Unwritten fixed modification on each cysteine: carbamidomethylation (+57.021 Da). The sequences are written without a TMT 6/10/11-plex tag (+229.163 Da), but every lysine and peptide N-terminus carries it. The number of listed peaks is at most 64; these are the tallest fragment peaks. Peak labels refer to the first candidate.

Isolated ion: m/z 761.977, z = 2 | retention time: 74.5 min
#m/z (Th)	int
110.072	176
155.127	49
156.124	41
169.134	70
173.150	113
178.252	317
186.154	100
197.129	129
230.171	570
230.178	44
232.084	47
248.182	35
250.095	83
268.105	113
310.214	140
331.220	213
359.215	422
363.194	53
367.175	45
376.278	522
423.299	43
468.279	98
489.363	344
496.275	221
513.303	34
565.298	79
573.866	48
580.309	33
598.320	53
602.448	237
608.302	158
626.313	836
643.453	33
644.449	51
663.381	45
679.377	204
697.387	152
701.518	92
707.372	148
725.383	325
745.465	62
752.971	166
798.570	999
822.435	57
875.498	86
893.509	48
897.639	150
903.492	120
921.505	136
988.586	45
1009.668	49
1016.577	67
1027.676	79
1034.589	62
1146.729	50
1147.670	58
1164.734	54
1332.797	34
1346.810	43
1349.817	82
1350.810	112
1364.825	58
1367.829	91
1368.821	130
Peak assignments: -
Possible sequences: no confident match
Neutral mass: 1521.939 Da

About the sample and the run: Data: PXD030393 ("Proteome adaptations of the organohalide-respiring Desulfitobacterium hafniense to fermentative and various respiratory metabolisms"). The sample was prepared from Desulfitobacterium hafniense DCB-2. Sample details: strain: DCB-2; material: cells; extract: OFF-Gel peptide fraction; fraction: 09. The digesting enzyme was trypsin. Recorded with HCD fragmentation (instrument: Orbitrap Fusion Lumos).